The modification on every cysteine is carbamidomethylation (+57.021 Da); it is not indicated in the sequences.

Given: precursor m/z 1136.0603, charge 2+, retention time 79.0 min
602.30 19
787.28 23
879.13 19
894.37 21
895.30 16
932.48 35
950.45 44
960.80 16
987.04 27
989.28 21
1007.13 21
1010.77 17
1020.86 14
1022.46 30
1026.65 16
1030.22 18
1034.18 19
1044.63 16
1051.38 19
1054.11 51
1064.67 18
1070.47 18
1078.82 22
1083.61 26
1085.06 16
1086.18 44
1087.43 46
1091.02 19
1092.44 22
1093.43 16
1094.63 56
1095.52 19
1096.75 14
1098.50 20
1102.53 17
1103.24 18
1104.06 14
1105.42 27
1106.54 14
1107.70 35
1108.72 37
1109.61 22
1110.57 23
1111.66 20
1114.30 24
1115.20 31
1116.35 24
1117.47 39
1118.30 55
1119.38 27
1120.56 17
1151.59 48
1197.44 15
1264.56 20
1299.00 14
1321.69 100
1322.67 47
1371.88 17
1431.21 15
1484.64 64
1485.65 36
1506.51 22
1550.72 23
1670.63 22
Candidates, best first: {"VAAEETWYGIEQEYTLLQK": "99%"}
Modifications: none
Molecular formula: C104H155N23O34
Theoretical neutral mass: 2270.1107 Da
Intensity explained: 30%
Cleavages seen: 7 of 18
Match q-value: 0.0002
Matched peaks:
602.30 19 y5
787.28 23 b7
879.13 19 ?
894.37 21 y7
895.30 16 ?
932.48 35 b8-H2O
950.45 44 b8
960.80 16 ?
987.04 27 ?
989.28 21 ?
1007.13 21 ?
1010.77 17 ?
1020.86 14 ?
1022.46 30 y8
1026.65 16 ?
1030.22 18 ?
1034.18 19 ?
1044.63 16 ?
1051.38 19 ?
1054.11 51 ?
1064.67 18 ?
1070.47 18 ?
1078.82 22 ?
1083.61 26 ?
1085.06 16 ?
1086.18 44 ?
1087.43 46 ?
1091.02 19 ?
1092.44 22 ?
1093.43 16 ?
1094.63 56 ?
1095.52 19 ?
1096.75 14 ?
1098.50 20 ?
1102.53 17 b10-H2O
1103.24 18 ?
1104.06 14 ?
1105.42 27 ?
1106.54 14 ?
1107.70 35 ?
1108.72 37 ?
1109.61 22 ?
1110.57 23 ?
1111.66 20 ?
1114.30 24 ?
1115.20 31 ?
1116.35 24 ?
1117.47 39 ?
1118.30 55 ?
1119.38 27 ?
1120.56 17 ?
1151.59 48 y9
1197.44 15 ?
1264.56 20 y10
1299.00 14 ?
1321.69 100 y11
1322.67 47 y11 isotope
1371.88 17 ?
1431.21 15 ?
1484.64 64 y12
1485.65 36 y12 isotope
1506.51 22 ?
1550.72 23 ?
1670.63 22 ?

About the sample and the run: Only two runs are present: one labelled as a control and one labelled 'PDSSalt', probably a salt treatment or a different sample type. Protein digestion was performed with trypsin. Ion dissociation was performed by CID. Fragment m/z values are accurate only to about 0.5.